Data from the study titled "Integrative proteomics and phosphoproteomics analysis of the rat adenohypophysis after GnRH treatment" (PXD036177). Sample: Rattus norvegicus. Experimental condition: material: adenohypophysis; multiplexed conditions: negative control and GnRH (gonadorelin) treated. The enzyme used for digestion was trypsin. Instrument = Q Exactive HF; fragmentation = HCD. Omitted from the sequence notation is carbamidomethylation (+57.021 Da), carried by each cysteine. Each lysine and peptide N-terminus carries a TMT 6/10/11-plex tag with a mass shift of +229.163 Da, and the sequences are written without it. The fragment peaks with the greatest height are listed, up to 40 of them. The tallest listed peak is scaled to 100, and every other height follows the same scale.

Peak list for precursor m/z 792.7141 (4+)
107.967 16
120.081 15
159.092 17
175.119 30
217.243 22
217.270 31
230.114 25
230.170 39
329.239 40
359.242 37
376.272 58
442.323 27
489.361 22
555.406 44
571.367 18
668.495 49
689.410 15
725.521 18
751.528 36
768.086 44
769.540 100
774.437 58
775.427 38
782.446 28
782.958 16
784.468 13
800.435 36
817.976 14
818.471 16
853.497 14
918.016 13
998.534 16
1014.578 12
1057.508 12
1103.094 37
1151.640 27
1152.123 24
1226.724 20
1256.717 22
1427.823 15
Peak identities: y1 +K (376.27), y2 +L (489.36), y7(2+) (689.41), y8(2+) +W (782.45), y9(2+) +A (817.98), y10(2+) +A (853.50), y11(2+) +E (918.02), y14(2+) +PLC (1103.09), y15(2+) +P (1151.64), y15(3+) (768.09), y16(3+) +P (800.44), b1 +V (329.24), b2 +I (442.32), b3 +L (555.41), b4 +I (668.50), b5 +T (769.54), b5-18 (751.53), Imm-W (159.09), whole tag (230.17), y9(2+)+i (818.47)
Interpretation: VILITPPPLCEAAWEKECILK
Match confidence: confident, 99%
Error: +5.2 ppm | Explained intensity: 60% | Cleavages seen: 14 of 20 | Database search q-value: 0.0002 | Organism: Rattus norvegicus | Neutral mass: 3166.827 Da